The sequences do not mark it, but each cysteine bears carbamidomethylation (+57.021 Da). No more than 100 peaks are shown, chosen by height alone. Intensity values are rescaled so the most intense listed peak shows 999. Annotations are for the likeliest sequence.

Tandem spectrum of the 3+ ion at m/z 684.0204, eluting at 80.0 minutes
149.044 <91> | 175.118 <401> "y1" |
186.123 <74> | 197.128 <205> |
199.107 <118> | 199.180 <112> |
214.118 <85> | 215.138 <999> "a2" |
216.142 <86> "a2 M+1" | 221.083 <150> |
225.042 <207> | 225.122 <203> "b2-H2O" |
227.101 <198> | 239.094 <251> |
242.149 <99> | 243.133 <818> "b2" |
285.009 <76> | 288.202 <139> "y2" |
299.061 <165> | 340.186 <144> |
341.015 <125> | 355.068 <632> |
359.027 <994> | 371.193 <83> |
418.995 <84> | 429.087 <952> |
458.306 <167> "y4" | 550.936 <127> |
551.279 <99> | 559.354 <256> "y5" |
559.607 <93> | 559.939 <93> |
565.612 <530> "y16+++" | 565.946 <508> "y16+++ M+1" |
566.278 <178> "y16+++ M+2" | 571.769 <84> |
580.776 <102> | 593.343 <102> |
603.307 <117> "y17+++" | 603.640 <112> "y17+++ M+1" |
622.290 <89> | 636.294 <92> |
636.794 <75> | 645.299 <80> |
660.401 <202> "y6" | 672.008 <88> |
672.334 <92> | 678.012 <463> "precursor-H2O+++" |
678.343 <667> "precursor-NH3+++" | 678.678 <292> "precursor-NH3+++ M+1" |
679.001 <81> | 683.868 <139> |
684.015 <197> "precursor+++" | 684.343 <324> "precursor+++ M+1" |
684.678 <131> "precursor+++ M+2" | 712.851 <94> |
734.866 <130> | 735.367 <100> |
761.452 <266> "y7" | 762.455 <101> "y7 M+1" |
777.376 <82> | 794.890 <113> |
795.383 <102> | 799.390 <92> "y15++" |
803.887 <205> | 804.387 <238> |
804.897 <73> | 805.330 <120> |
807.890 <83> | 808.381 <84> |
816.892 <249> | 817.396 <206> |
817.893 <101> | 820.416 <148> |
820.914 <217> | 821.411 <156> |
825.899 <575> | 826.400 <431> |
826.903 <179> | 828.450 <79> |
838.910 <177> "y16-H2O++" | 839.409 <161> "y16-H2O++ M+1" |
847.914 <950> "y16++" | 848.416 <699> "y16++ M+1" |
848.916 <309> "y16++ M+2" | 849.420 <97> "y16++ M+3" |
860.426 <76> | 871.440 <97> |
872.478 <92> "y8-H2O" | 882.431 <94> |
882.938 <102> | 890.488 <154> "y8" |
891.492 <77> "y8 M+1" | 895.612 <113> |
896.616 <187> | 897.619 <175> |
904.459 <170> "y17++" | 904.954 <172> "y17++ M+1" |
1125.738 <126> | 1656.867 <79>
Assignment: ELLPEIIGGAEETTTGILR and a potassium ion in place of a proton (+37.956 Da), position not fixed by the fragments, probability 90%
Neutral mass: 2049.039 Da

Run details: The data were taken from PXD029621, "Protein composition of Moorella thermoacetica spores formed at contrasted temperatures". The biological source of the sample is Moorella thermoacetica ATCC 39073. The digest was prepared with trypsin. The instrument was Exactive Plus, and the fragmentation method was HCD.